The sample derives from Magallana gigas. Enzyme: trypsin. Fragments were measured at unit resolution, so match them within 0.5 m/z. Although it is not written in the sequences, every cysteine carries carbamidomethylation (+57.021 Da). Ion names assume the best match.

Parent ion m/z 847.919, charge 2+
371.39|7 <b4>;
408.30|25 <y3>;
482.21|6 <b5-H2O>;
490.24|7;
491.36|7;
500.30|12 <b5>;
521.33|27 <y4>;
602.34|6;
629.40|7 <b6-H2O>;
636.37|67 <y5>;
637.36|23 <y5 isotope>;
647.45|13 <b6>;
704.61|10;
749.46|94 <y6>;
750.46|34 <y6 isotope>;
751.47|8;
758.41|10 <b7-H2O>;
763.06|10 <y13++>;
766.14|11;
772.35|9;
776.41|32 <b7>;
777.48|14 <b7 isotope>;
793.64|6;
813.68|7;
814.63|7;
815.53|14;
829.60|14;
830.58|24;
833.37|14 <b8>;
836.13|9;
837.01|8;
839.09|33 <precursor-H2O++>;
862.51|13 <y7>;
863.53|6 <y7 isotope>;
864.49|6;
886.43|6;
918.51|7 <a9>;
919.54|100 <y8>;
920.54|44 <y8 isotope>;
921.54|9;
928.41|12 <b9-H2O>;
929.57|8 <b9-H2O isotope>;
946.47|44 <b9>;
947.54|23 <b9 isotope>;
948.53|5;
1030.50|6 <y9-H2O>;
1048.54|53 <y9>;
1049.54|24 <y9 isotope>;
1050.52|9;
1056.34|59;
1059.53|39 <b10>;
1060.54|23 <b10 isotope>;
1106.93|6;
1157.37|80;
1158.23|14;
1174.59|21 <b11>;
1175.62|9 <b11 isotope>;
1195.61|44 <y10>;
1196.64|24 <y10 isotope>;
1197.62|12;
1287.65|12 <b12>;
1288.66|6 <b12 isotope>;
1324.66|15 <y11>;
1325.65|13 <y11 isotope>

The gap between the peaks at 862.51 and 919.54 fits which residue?
Taking the difference yields 57.03, in agreement with glycine (G), residue mass 57.02.

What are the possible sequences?
1) LGAEEFEGIIDLCTK [0.99]

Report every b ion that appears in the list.
b4, b5, b6, b7, b8, b9, b10, b11 and b12.

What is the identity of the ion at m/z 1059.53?
The peak at m/z 1059.53 is b10: the first 10 residues (LGAEEFEGII), charge 1+.

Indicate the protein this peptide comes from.
Mitochondrial import receptor subunit TOM70 (CGI_10009693, K1R9P5), residues 274 to 288 (shared; other genes: 2).

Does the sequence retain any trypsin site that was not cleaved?
Zero missed sites.